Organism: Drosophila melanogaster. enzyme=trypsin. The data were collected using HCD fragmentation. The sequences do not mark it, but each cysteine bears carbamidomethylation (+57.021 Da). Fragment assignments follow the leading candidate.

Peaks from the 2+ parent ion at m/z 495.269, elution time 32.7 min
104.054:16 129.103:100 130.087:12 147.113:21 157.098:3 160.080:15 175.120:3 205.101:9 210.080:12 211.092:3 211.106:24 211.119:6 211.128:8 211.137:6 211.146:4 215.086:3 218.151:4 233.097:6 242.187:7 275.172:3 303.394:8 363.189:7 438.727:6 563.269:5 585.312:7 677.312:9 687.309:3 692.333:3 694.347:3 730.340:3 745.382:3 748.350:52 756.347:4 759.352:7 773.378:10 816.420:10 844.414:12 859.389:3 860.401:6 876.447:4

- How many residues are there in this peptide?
  A total of 9 residues.

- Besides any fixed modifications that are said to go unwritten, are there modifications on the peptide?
  No modifications to list.

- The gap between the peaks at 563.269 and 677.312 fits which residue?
  Observed 114.043, residue mass 114.043, matched to asparagine (N).

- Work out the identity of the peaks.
  147.113	y1 +K
363.189	y3 +SE
563.269	y5 +AE
677.312	y6 +N
748.350	y7 +A
876.447	y8 +K
438.727	y8^2
242.187	b2 +LK
129.103	y1-H2O
130.087	y1-NH3
730.340	y7-H2O

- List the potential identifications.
  LKANAESEK (firm)

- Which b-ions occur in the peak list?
  b2.

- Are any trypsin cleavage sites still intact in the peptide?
  Missed cleavage count: 1; located after K2.

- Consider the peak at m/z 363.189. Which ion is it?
  What appears at m/z 363.189 is y3, namely the last 3 residues (SEK), charge 1+.